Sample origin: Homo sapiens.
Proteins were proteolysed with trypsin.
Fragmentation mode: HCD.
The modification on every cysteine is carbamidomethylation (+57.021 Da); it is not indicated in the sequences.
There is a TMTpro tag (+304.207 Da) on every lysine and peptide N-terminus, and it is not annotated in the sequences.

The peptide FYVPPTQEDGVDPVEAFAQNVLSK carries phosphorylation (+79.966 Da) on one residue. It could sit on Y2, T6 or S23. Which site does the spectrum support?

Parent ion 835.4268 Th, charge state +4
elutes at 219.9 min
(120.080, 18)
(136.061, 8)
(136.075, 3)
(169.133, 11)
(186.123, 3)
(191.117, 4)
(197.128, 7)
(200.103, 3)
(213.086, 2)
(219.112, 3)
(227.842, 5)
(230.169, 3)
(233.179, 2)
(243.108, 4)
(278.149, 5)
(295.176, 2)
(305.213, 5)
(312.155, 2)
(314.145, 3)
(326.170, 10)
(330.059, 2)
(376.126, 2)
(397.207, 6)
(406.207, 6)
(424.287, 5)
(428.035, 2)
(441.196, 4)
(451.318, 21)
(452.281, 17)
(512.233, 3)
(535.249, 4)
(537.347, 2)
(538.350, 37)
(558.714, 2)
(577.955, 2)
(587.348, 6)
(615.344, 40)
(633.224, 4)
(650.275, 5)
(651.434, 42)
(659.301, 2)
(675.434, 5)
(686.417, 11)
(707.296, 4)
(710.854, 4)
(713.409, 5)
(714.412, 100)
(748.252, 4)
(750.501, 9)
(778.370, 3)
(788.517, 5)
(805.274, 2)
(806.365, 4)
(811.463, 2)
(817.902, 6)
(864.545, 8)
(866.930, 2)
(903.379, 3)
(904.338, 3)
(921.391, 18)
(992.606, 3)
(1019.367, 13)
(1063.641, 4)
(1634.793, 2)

The modification must be on T6, not on Y2, to fit b(2)+ at 615.344, b(3)+ at 714.412 and b(4)+ at 811.463. Evidence: y(2)+ at 538.350, y(3)+ at 651.434 and y(4)+ at 750.501. Fits T6. Does not fit S23. The location is T6: FYVPPT[+79.9663]QEDGVDPVEAFAQNVLSK.

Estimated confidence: 0.99
Labelled peaks: 120.08: immonium F | 136.08: immonium Y | 169.13: VP-CO internal | 191.12: AF-CO internal | 197.13: VP internal | 200.10: AQ internal | 213.09: DP internal | 219.11: AF internal | 243.11: QN internal | 305.21: cleaved tag | 312.16: VDP internal | 314.15: AQN internal | 326.17: PVE internal | 376.13: PPT[+79.9663] internal | 397.21: PVEA internal | 424.29: a(1)+ | 441.20: DPVE internal | 451.32: y(1)+ | 452.28: b(1)+ | 538.35: y(2)+ | 587.35: a(2)+ | 615.34: b(2)+ | 633.22: PPT[+79.9663]QE internal | 651.43: y(3)+ | 686.42: a(3)+ | 714.41: b(3)+ | 748.25: PPT[+79.9663]QED internal | 750.50: y(4)+ | 811.46: b(4)+ | 864.55: y(5)+ | 992.61: y(6)+ | 1063.64: y(7)+ | 1634.79: b(12)-H3PO4+